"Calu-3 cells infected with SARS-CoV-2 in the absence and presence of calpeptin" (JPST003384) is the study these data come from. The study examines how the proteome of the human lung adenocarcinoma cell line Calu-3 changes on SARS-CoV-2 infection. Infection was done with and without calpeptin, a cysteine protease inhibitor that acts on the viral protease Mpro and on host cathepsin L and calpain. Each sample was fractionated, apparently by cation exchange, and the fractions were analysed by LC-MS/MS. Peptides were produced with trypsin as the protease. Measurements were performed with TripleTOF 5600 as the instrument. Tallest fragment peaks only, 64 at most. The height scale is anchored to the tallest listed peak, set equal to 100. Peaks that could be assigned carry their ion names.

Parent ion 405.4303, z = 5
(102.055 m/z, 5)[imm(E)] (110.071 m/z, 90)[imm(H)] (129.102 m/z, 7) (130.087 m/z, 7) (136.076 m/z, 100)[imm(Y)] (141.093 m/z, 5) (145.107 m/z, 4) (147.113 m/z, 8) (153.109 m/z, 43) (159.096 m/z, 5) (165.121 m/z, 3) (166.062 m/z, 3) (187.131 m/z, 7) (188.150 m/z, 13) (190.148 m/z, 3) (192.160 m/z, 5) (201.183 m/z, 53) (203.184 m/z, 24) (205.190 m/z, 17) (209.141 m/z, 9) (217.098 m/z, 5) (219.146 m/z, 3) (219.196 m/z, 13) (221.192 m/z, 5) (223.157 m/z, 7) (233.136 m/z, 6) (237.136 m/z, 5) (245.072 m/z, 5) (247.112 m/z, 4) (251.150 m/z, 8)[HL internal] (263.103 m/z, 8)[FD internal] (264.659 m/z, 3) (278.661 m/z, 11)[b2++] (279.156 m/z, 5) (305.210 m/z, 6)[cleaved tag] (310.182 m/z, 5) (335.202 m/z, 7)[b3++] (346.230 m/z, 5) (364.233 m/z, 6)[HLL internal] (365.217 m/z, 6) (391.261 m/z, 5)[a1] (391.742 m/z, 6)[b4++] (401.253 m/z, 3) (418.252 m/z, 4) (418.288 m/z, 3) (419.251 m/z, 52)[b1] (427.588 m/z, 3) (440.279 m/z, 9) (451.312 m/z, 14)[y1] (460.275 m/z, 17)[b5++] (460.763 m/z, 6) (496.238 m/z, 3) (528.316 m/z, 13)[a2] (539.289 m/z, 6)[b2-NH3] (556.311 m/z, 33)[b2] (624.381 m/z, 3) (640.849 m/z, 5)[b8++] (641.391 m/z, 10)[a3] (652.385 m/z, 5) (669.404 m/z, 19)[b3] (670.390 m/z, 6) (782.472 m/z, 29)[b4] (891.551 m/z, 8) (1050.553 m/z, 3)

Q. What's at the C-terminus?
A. Lysine (K)

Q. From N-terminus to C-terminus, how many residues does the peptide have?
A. A total of 11 residues.

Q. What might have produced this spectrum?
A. (itraq8)-NHLLHVFDEYK(itraq8)
Estimated confidence: 99%

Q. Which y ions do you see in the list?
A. y1.

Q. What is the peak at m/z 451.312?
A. For m/z 451.312, the assignment is y1: the last residue (K), charge 1+.

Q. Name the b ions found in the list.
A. b1, b2, b3, b4, b5 and b8.